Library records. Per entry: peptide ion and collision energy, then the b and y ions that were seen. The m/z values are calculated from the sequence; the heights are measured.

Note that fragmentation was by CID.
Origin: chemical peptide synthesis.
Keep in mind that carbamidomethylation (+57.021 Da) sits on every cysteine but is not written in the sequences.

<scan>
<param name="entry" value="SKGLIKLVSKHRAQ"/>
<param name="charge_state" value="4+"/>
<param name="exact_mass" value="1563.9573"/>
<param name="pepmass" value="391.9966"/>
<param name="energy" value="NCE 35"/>
<x>147.076 171.096 216.134 218.114 247.506 256.140 314.213 320.188 352.238 356.221 363.704 370.755 374.215 386.240 413.238 420.289 431.610 449.958 450.617 463.805 469.780 473.637 493.316 499.324 511.274 527.853 533.828 590.370 627.419 675.422 726.401 839.571 926.603</x>
<relInt>20 30 100 20 70 559 160 30 70 70 170 90 150 20 240 40 30 30 999 30 430 80 110 130 310 130 200 60 60 20 30 50 10</relInt>
<ann>"y1" "y4+++" "b2" "y2" "b7+++" "y4++" "b6++" "y5++" "b10+++" "y9+++" "y6++" "b7++" "y3" "b4" "y7++" "b8++" "y11+++" "b12+++" "y12+++" "b9++" "y8++" "b13+++" "y13+++" "b5" "y4" "b10++" "y9++" "y10++" "b6" "y12++" "y6" "b8" "b9"</ann>
</scan>

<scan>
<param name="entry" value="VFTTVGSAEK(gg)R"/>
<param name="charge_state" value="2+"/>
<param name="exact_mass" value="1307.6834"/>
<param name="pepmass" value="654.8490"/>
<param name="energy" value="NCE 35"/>
<x>247.144 348.192 417.257 430.733 449.239 481.257 531.781 546.299 548.308 605.329 617.337 692.361 704.369 761.390 763.398 860.458 892.441 961.506 1062.554 1134.579</x>
<relInt>40 50 150 140 50 20 330 120 110 90 130 10 170 999 40 160 30 120 90 40</relInt>
<ann>"b2" "b3" "y2" "y7++" "b4" "y8++" "y9++" "y3" "b5" "b6" "y4" "b7" "y5" "y6" "b8" "y7" "b9" "y8" "y9" "b10"</ann>
</scan>

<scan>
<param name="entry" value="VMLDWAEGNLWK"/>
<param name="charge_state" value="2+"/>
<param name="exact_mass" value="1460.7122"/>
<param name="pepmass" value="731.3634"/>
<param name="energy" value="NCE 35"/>
<x>231.116 333.192 344.200 373.695 409.214 446.276 459.227 502.253 560.319 616.309 617.341 645.307 681.829 716.344 746.383 817.420 845.386 902.408 1003.500 1016.451 1118.526 1129.535 1231.611 1315.614 1362.651</x>
<relInt>120 30 100 60 30 20 190 140 190 300 999 280 150 559 290 589 390 130 270 460 330 30 509 40 30</relInt>
<ann>"b2" "y2" "b3" "y6++" "y7++" "y3" "b4" "y8++" "y4" "y10++" "y5" "b5" "y11++" "b6" "y6" "y7" "b7" "b8" "y8" "b9" "y9" "b10" "y10" "b11" "y11"</ann>
</scan>

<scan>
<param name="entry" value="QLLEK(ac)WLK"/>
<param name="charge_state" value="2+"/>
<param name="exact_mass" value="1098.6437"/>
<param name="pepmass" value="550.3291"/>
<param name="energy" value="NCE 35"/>
<x>242.150 260.197 355.234 373.216 420.734 429.758 446.276 484.277 486.300 616.382 654.382 745.424 840.461 858.508 953.545 971.592</x>
<relInt>170 190 90 70 40 689 639 110 20 999 30 819 50 659 120 20</relInt>
<ann>"b2" "y2" "b3" "y5++" "b6++" "y6++" "y3" "b4" "y7++" "y4" "b5" "y5" "b6" "y6" "b7" "y7"</ann>
</scan>